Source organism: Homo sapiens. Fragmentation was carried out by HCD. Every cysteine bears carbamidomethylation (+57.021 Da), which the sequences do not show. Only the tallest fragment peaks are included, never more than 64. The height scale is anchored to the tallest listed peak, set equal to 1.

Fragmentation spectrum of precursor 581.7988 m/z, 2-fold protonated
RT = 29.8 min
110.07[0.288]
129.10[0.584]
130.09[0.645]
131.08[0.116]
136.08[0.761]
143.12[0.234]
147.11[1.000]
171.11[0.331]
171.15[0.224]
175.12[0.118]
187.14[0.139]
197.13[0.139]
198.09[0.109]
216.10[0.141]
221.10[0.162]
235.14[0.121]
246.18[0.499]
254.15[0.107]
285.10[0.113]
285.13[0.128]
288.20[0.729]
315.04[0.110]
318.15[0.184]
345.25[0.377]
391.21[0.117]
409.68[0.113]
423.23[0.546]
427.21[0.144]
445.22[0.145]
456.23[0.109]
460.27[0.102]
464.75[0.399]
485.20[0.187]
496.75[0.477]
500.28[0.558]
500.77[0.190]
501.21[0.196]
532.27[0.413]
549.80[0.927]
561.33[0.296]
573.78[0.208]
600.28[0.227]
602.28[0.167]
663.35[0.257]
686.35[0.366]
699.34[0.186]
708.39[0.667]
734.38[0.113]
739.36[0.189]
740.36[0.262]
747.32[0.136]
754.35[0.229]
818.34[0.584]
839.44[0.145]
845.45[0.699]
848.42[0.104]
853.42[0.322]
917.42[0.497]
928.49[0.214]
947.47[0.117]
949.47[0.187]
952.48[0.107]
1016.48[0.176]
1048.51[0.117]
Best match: VAM[Oxidation]HFTDVVK - 0.99
Calculated monoisotopic mass: 1161.5852 Da
Cleavages seen: 9 of 9
From protein: Protein ATP1B4 (ATP1B4, Q9UN42)
Organism: Homo sapiens
Precursor neutral mass: 1161.583 Da
Stretches of unproven order: none
Assigned peaks:
y_1 147.11
y_2 246.18
y_3 345.25
y_4 460.27
y_5 561.33
y_6 708.39
y_7 845.45
y_7²⁺ 423.23
y_8²⁺ 496.75
y_9²⁺ 532.27
b_2 171.11
b_3 318.15
b_5 602.28
b_7 818.34
b_7²⁺ 409.68
b_8 917.42
b_9 1016.48
y_1-H2O 129.10
y_1-NH3 130.09
y_8-CH4SO 928.49
y_8-CH4SO²⁺ 464.75
b_3-CH4SO 254.15
b_4-CH4SO 391.21
b_7-CH4SO 754.35
b_8-CH4SO 853.42
b_9-CH4SO 952.48
a_2 143.12
prec-CH4SO²⁺ 549.80
internal-M[Oxidation]H 285.10
internal-HF 285.13
internal-HFTD 501.21
imm H 110.07